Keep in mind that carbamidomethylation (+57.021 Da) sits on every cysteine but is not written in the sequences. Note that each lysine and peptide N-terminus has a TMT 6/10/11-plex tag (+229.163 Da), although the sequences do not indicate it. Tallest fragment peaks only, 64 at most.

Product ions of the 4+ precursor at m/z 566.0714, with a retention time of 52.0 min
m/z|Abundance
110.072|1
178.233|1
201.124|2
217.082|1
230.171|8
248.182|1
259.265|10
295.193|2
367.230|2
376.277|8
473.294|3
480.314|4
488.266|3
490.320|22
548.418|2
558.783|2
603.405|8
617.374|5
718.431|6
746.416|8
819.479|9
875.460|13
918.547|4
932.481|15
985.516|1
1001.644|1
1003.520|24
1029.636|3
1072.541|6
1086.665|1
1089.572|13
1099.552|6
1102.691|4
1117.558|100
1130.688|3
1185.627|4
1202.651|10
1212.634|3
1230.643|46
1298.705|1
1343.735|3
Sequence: HLHEEGANLIVTDINK
Confidence: 0.99
PTMs: only the fixed ones
Monoisotopic mass: 2260.2581 Da
Mass error: -0.7 ppm
Matched intensity: 88%
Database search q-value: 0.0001
Taxon: Bacillus subtilis
Precursor neutral mass: 2260.256 Da
Residues whose order the peaks leave open: none
Matched peaks: {"y1": 376.277, "y2": 490.320, "y3": 603.405, "y4": 718.431, "y5": 819.479, "y6": 918.547, "b1": 367.230, "b2": 480.314, "b3": 617.374, "b4": 746.416, "b5": 875.460, "b6": 932.481, "b7": 1003.520, "b8": 1117.558, "b9": 1230.643, "b10": 1343.735, "y2-NH3": 473.294, "b7-H2O": 985.516, "b8-H2O": 1099.552, "b9-H2O": 1212.634, "a8": 1089.572, "a9": 1202.651, "int(VT)": 201.124, "int(TD)": 217.082, "Imm-H": 110.072, "whole tag": 230.171}

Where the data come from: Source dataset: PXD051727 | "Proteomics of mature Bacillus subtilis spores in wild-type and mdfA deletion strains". Organism(s): Bacillus subtilis PY79. Conditions of this sample: strain: PY79; material: mature spores; extract: high pH reversed-phase peptide fraction; fraction: 4. The digest was prepared with trypsin. Instrument: Orbitrap Fusion.